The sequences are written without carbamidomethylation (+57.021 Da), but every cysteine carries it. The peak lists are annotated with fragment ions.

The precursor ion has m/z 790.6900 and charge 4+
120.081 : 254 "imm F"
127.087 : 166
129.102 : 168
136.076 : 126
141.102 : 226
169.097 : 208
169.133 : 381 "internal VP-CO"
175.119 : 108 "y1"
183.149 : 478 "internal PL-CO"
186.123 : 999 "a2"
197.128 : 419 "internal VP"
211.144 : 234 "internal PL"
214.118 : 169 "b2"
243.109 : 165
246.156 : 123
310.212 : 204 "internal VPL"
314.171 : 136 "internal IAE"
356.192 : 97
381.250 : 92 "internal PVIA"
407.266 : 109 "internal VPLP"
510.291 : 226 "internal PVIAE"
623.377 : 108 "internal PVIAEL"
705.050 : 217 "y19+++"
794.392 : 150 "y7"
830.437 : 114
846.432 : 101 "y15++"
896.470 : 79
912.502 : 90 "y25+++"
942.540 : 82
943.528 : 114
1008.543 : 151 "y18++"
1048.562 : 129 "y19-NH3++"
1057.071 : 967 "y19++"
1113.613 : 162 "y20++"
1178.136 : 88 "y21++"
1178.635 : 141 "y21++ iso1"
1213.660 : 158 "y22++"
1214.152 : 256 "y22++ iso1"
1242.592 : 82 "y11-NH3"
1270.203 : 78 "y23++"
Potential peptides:
- NVPLPVIAELPPKVSVFVPPRDGFFGNPR selected as M+1, probability 70%
- N(+0.98)VPLPVIAELPPKVSVFVPPRDGFFGNPR, probability 20%
Either deamidation, or the instrument picked a heavier isotope.

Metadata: The sample was taken from Homo sapiens. Conditions of this sample: material: peripheral blood mononuclear cells; treatment: inflammatory stimulation plus dexamethasone; extract: nuclear proteins; method: Q Exactive LC-MS/MS. Proteolysis: trypsin. Spectra were acquired by HCD fragmentation.